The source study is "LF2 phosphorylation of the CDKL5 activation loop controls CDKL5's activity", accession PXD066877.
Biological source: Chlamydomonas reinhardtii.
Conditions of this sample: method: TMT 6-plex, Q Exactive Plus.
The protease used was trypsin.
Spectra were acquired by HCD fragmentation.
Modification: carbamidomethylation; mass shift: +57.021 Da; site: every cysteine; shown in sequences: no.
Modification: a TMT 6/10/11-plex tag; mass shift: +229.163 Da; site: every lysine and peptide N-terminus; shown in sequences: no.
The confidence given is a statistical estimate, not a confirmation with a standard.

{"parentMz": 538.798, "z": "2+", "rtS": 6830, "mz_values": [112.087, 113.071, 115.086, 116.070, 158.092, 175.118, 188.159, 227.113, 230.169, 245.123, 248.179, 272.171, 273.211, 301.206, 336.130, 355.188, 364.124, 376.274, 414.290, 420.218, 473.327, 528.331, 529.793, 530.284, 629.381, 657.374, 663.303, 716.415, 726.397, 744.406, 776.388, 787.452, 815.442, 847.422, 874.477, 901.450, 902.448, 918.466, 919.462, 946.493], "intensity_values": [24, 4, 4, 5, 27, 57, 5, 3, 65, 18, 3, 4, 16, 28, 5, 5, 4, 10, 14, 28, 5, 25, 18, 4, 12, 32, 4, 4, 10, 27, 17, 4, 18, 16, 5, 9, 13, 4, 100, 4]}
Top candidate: ALNESASR (near certain)
Elemental formula: C41[13C]4H78N13[15N]O16
Monoisotopic mass: 1075.5825 Da
Matched intensity: 68%
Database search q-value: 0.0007
Protein match: malate dehydrogenase (NADP(+)) (NADP-mdh, Q9FNS5)
Position in protein: 181-188
Species: Chlamydomonas reinhardtii
Annotated peaks: 230.169: cleaved tag; 175.118: y1; 657.374: b4; 420.218: y4; 301.206: b1; 158.092: y1-NH3; 744.406: b5; 528.331: b3; 112.087: imm(R-NH3); 815.442: b6; 245.123: y2-NH3; 529.793: prec-H2O 2+; 776.388: y7; 273.211: a1; 414.290: b2; 629.381: a4; 726.397: b5-H2O; 787.452: a6; 663.303: y6; 716.415: a5; 530.284: prec-NH3 2+